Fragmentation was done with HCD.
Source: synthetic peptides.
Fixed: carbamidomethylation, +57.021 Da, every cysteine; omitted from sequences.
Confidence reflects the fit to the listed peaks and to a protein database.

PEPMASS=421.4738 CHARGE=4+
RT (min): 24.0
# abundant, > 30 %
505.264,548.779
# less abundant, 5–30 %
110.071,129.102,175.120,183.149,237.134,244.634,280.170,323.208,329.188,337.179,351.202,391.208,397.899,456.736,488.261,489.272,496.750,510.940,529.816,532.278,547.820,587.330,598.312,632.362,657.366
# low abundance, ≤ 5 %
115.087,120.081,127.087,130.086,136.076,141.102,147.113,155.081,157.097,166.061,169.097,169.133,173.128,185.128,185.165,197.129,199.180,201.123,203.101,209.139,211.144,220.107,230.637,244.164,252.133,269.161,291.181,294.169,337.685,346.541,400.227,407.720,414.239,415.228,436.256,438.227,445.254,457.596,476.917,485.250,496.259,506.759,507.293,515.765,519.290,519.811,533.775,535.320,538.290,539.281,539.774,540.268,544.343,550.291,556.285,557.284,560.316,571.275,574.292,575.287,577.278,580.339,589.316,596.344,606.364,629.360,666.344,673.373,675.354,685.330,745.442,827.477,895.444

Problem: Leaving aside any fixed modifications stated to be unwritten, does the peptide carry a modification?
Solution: Nope.

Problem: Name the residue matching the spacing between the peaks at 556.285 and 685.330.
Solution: Peak-to-peak difference 129.045; matches glutamate (E), residue mass 129.043.

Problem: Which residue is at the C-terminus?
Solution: The residue is arginine (R).

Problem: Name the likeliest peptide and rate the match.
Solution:
#1 VHPGPVSPAREAFYR: 99%

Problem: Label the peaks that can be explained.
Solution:
| m/z | ion |
|---|---|
| 110.071 | immonium H |
| 120.081 | immonium F |
| 127.087 | internal-PG-28 |
| 136.076 | immonium Y |
| 141.102 | internal-PA-28 |
| 155.081 | internal-PG |
| 169.097 | internal-PA |
| 169.133 | internal-PV-28 |
| 175.120 | y(1) |
| 197.129 | internal-PV |
| 209.139 | a(2) |
| 237.134 | b(2) |
| 244.634 | b(5)(2+) |
| 252.133 | internal-PGP |
| 294.169 | b(6)(2+) |
| 337.179 | y(8)(3+) |
| 337.685 | b(7)(2+) |
| 351.202 | internal-PGPV |
| 391.208 | b(4) |
| 456.736 | y(7)(2+) |
| 485.250 | y(3) |
| 488.261 | b(5) |
| 496.259 | y(8)-18(2+) |
| 496.750 | y(8)-17(2+) |
| 505.264 | y(8)(2+) |
| 539.774 | y(9)-18(2+) |
| 540.268 | y(9)-17(2+) |
| 548.779 | y(9)(2+) |
| 556.285 | y(4) |
| 587.330 | b(6) |
| 598.312 | y(10)(2+) |
| 666.344 | y(12)-18(2+) |
| 675.354 | y(12)(2+) |
| 685.330 | y(5) |
| 895.444 | y(7)-17 |

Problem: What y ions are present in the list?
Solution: y1, y3, y4, y5, y7, y8, y9, y10 and y12.

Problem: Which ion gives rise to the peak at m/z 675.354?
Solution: The signal at m/z 675.354 is annotated y(12)(2+): the last 12 residues (GPVSPAREAFYR), charge 2+.